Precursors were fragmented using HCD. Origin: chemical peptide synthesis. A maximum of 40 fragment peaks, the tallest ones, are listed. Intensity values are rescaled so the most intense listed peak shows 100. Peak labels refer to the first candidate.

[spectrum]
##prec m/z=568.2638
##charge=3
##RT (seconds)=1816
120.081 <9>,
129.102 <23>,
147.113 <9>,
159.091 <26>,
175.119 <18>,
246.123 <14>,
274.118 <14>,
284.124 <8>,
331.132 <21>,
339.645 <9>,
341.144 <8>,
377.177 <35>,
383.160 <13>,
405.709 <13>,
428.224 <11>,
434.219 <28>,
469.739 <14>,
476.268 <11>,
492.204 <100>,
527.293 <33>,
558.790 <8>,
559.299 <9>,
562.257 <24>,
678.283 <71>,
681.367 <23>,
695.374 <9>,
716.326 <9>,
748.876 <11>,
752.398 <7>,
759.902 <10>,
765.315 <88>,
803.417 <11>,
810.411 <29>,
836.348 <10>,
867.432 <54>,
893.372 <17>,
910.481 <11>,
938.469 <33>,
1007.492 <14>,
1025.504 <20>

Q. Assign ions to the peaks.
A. y1 = 175.119, y3 = 377.177, y4 = 492.204, y5 = 678.283, y5^2+ = 339.645, y6 = 765.315, y6^2+ = 383.160, y7 = 836.348, y8 = 893.372, y13^2+ = 716.326, b4 = 428.224, b5 = 527.293, b7 = 681.367, b8 = 810.411, b8^2+ = 405.709, b9 = 867.432, b9^2+ = 434.219, b10 = 938.469, b10^2+ = 469.739, b11 = 1025.504, y5-NH3^2+ = 331.132, b11-H2O = 1007.492, p-H2O^3+ = 562.257, int SW-CO = 246.123, int SW = 274.118, int PGE = 284.124, int PGEG = 341.144, immonium W = 159.091

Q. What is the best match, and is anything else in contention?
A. DGVRVPGEGASWDSDR
Estimated probability: 0.99

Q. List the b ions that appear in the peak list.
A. b4, b5, b7, b8, b9, b10 and b11.

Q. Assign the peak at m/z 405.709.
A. m/z 405.709 represents b8^2+, namely the first 8 residues (DGVRVPGE), charge 2+.

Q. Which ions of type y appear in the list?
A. y1, y3, y4, y5, y6, y7, y8 and y13.